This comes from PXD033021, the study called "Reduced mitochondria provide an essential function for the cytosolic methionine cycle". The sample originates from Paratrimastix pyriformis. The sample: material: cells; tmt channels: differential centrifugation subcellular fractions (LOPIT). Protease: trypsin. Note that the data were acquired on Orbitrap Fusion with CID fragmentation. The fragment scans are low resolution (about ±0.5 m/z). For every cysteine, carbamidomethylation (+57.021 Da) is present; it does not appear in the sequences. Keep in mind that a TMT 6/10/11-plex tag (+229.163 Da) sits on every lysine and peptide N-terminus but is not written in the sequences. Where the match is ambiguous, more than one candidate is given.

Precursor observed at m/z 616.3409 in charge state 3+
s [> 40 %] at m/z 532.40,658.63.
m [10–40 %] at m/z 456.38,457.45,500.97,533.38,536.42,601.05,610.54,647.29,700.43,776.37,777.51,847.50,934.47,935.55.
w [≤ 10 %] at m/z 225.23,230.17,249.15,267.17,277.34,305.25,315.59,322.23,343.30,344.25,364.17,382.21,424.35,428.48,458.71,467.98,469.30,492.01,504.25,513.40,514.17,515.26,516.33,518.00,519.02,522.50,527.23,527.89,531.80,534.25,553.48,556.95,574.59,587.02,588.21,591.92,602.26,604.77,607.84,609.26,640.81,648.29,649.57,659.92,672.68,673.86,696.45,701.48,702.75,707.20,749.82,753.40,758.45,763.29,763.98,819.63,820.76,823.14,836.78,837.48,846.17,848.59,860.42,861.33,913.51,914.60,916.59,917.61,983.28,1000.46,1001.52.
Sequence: LIPFFSHEDPIFR 0.99
Modifications: only the fixed ones; Molecular formula: C87[13C]4H132N19[15N]O21; Calculated mass: 1845.9980 Da; Error: +1.5 ppm; Share of listed intensity explained: 74%; Backbone bonds with an ion: 8 of 12; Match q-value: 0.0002; Protein: Importin subunit beta-2 (PAPYR_4614, A0ABQ8UJC2); Location: 177-189; Species: Paratrimastix pyriformis; Measured neutral mass: 1846.001 Da
Assigned peaks:
343.30 b1
456.38 b2
457.45 y7++
500.97 y8++
532.40 y4
533.38 y4 isotope
536.42 b7++
601.05 b8++
610.54 precursor-H2O+++
647.29 y5
648.29 y5 isotope
649.57 b9-H2O++
658.63 b9++
696.45 y11++
700.43 b4
701.48 b4 isotope
776.37 y6
777.51 y6 isotope
847.50 b5
913.51 y7
914.60 y7 isotope
916.59 b6-H2O
917.61 b6-H2O isotope
934.47 b6
1000.46 y8
1001.52 y8 isotope